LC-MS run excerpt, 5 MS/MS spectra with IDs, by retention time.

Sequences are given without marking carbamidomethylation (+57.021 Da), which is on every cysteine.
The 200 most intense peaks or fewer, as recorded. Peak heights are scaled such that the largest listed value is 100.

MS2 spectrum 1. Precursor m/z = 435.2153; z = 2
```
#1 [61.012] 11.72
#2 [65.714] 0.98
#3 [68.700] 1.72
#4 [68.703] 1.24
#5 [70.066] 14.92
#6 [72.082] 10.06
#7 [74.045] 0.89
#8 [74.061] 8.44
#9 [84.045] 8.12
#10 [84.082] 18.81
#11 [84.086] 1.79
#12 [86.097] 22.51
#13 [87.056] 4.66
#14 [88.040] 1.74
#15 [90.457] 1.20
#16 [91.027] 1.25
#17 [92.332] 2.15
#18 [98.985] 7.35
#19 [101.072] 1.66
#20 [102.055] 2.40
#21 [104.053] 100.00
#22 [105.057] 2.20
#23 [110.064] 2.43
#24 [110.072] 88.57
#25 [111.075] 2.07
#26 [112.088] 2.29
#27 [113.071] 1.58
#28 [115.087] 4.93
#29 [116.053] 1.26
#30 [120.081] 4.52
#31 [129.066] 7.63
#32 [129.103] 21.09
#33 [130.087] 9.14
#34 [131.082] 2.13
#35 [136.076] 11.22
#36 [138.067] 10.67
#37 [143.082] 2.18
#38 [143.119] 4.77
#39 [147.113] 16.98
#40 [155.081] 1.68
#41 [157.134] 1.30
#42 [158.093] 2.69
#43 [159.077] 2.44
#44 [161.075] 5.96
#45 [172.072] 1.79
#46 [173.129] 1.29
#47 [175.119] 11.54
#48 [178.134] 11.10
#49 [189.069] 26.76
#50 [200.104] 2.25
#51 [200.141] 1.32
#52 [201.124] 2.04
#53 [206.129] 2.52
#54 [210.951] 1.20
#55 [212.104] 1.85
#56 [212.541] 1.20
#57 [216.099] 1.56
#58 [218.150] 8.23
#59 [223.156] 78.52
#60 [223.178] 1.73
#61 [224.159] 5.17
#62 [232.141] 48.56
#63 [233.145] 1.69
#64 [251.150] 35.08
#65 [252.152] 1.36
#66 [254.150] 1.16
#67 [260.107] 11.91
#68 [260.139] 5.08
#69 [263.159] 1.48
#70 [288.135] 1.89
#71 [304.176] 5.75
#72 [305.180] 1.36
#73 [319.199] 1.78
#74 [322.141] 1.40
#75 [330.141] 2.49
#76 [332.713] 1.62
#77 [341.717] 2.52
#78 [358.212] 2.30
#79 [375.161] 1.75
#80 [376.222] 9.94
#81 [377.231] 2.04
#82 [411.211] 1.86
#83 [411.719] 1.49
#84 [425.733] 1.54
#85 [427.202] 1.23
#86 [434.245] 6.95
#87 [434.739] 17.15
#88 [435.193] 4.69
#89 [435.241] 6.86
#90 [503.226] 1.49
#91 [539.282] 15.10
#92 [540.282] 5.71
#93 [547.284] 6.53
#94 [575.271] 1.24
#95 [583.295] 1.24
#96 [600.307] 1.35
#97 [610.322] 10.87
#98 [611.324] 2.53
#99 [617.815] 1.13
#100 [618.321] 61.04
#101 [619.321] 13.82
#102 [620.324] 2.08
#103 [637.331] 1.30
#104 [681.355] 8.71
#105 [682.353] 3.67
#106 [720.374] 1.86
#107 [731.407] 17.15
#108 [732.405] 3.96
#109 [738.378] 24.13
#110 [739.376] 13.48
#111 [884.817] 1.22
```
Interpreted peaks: 74.061 (imm(T)), 84.082 (imm(K-NH3)), 104.053 (imm(M)), 105.057 (imm(M) isotope), 129.103 (y1-H2O), 130.087 (y1-NH3), 136.076 (imm(Y)), 147.113 (y1), 161.075 (a2), 189.069 (b2), 200.104 (int(GAA)), 200.141 (y2-H2O), 201.124 (y2-NH3), 218.150 (y2), 260.107 (b3), 319.199 (y3), 322.141 (int(YGT)), 358.212 (y4-H2O), 376.222 (y4), 539.282 (y5), 540.282 (y5 isotope), 610.322 (y6), 611.324 (y6 isotope), 681.355 (y7), 682.353 (y7 isotope), 720.374 (y8-H2O), 738.378 (y8), 739.376 (y8 isotope)
Assignment: MGAAYGTAK
Conf.: very high
Elemental formula: C37H60N10O12S | Backbone bonds with an ion: 8 of 8

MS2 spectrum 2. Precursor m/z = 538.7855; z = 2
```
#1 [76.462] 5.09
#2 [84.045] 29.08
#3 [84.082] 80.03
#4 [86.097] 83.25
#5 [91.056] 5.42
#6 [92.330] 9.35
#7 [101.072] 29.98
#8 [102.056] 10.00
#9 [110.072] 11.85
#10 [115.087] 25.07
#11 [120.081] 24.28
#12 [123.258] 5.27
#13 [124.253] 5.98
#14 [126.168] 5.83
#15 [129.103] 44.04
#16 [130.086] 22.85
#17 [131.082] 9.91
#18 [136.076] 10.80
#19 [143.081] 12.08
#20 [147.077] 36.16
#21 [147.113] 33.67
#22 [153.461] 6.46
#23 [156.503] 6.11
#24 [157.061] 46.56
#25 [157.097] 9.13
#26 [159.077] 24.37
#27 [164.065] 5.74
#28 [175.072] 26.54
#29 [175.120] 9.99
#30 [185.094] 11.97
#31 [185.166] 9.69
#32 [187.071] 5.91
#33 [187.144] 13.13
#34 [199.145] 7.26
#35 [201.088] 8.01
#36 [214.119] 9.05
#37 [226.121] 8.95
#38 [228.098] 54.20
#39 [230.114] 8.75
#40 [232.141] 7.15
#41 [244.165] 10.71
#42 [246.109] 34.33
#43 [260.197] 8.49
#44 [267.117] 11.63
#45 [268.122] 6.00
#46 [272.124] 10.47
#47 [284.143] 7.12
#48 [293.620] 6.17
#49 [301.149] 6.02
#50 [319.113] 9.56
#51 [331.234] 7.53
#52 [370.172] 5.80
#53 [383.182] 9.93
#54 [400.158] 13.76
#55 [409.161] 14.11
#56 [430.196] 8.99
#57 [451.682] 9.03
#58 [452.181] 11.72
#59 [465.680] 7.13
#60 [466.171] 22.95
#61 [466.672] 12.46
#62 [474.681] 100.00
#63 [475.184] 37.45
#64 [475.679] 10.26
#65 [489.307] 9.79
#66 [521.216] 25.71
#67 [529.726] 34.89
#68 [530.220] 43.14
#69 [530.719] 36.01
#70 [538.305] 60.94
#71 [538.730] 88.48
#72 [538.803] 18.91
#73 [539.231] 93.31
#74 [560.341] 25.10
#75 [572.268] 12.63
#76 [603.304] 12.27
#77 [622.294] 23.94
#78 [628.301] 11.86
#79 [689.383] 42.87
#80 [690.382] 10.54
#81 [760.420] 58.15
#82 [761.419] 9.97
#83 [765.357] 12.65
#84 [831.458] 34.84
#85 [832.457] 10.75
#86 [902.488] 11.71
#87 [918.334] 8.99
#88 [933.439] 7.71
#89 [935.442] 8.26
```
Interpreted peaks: 84.045 (imm(E-H2O)), 84.082 (imm(K-NH3)), 86.097 (imm(L/I)), 102.056 (imm(E)), 129.103 (y1-H2O), 130.086 (y1-NH3), 147.077 (a2), 147.113 (y1), 157.061 (b2-H2O), 175.072 (b2), 214.119 (int(AAA)), 228.098 (b3-H2O), 230.114 (int(SAA)), 246.109 (b3), 260.197 (y2), 272.124 (int(AAE)), 301.149 (int(SAAA)), 331.234 (y3), 370.172 (b5-H2O), 489.307 (y5), 560.341 (y6), 689.383 (y7), 690.382 (y7 isotope), 760.420 (y8), 761.419 (y8 isotope), 831.458 (y9), 832.457 (y9 isotope), 902.488 (y10)
Assignment: SSAAAEASAALK
Conf.: very high
Elemental formula: C44H77N13O18 | Backbone bonds with an ion: 9 of 11

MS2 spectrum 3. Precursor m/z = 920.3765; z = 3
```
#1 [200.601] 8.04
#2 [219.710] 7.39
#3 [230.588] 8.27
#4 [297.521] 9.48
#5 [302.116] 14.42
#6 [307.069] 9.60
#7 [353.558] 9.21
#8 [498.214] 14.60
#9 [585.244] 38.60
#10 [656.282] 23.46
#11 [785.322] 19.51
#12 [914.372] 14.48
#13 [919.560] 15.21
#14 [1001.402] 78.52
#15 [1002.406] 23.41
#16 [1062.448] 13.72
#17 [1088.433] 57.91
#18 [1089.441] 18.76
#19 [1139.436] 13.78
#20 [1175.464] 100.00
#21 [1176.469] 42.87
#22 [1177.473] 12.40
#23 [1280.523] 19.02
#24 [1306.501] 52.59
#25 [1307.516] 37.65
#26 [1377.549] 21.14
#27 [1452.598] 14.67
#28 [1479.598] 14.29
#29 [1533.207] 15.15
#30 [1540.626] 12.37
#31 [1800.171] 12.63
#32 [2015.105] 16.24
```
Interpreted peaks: 302.116 (b2), 498.214 (y3), 585.244 (y4), 656.282 (y5), 785.322 (y6), 914.372 (y7), 1001.402 (y8), 1002.406 (y8 isotope), 1062.448 (b9), 1088.433 (y9), 1089.441 (y9 isotope), 1175.464 (y10), 1176.469 (y10 isotope), 1177.473 (y10 2nd isotope), 1280.523 (b11), 1306.501 (y11), 1307.516 (y11 isotope), 1377.549 (y12), 1452.598 (b13)
Assignment: WDSSSRDEVSMTAMSSSEEASCYR at M+1
Conf.: very high
Elemental formula: C109H168N32O46S3 | Backbone bonds with an ion: 13 of 23

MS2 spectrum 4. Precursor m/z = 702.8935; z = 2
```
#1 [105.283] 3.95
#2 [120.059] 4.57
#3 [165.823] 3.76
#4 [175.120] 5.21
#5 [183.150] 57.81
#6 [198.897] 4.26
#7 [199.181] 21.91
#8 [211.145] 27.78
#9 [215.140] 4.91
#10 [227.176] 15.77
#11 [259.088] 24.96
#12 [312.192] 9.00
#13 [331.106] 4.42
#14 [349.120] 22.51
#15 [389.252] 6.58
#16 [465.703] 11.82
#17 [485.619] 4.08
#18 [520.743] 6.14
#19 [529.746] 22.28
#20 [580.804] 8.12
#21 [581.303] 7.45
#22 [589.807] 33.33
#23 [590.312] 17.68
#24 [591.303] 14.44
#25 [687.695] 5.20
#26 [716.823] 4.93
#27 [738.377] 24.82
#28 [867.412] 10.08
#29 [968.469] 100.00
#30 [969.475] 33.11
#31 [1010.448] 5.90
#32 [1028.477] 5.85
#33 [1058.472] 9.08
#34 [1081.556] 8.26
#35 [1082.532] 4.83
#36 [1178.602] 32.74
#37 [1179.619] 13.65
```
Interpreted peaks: 175.120 (y1), 183.150 (int(LP-CO)), 199.181 (a2), 211.145 (int(LP)), 215.140 (int(IT)), 227.176 (b2), 312.192 (int(PIT)), 389.252 (y3), 580.804 (y10-H2O 2+), 581.303 (y10-H2O 2+ isotope), 589.807 (y10 2+), 590.312 (y10 2+ isotope), 591.303 (y5), 738.377 (y6), 867.412 (y7), 968.469 (y8), 969.475 (y8 isotope), 1081.556 (y9), 1178.602 (y10)
Assignment: ILPITEFSDITR
Conf.: very high
Elemental formula: C64H105N15O20 | Backbone bonds with an ion: 8 of 11

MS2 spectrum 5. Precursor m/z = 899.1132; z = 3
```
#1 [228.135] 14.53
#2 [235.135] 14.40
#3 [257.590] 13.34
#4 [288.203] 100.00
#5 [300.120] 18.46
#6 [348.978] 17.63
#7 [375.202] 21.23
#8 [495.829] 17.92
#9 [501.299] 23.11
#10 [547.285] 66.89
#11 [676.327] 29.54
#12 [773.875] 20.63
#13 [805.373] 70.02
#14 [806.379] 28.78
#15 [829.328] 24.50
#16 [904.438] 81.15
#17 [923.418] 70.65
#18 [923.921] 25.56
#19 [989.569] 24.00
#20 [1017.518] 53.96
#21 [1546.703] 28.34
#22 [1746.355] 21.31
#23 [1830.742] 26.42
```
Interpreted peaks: 228.135 (b2), 288.203 (y2), 300.120 (int(PSD)), 375.202 (b3), 547.285 (y5), 676.327 (y6), 805.373 (y7), 806.379 (y7 isotope), 904.438 (y8), 923.418 (y17 2+), 923.921 (y17 2+ isotope), 1017.518 (y9), 1546.703 (y14)
Assignment: VQFLLFTPSDPSCGQLVEEGSDIR at M+1
Conf.: high
Elemental formula: C118H184N30O40S | Backbone bonds with an ion: 10 of 23

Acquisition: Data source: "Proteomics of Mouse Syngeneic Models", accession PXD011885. In terms of species, the sample is from Mus musculus. Ten commonly used mouse syngeneic tumor models were characterised by proteomics, alongside genomics and transcriptomics, to compare them with human tumors for immuno-oncology model selection. Cells grown in vitro and tumors grown in immunocompetent strain-matched mice were split into membrane-enriched and soluble fractions. These runs are membrane fractions, one per model. Lysis in 100 mM sodium carbonate; 20,000 g pellet as membrane fraction solubilised in RIPA; FASP digestion with trypsin/LysC; nano-LC C18 EASY-Spray column on Q Exactive, label-free (LFQ). Experimental condition: strain: RENCA; tumor type: renal cancer; extract: membrane-enriched fraction. The digesting enzyme was trypsin. Tandem mass spectra were obtained on Q Exactive by means of HCD fragmentation.